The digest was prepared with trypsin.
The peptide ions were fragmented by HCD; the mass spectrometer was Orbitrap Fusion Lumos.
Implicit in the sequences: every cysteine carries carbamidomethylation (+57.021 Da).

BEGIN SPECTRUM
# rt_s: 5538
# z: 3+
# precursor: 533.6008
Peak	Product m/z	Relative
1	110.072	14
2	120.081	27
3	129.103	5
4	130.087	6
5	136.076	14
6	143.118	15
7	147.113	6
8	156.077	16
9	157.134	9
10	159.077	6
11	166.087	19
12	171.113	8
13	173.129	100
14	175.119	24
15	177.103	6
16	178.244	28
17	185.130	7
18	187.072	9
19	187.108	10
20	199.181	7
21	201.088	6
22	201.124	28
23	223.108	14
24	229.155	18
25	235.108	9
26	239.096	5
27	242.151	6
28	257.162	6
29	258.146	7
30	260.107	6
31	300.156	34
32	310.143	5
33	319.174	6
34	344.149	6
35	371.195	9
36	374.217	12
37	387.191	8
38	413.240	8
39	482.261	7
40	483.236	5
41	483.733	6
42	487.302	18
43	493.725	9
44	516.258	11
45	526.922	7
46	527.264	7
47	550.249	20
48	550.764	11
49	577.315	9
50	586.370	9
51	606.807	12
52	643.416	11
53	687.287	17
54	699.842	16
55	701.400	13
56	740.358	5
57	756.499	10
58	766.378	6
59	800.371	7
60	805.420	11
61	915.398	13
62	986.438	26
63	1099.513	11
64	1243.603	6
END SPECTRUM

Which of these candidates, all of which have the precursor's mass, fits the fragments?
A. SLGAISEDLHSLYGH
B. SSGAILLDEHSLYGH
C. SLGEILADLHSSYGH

Option C, SLGEILADLHSSYGH.

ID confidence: 0.99
Peak assignments: Imm-H = 110.072, Imm-Y = 136.076, y1 = 156.077, a2 = 173.129, b2 = 201.124, b3 = 258.146, internal-LGE = 300.156, y6++ = 344.149, b4 = 387.191, internal-LGEI = 413.240, b5-H2O = 482.261, y9++ = 493.725, y11++ = 606.807, y6 = 687.287, y13++ = 699.842, y7 = 800.371, y8 = 915.398, y9 = 986.438, y10 = 1099.513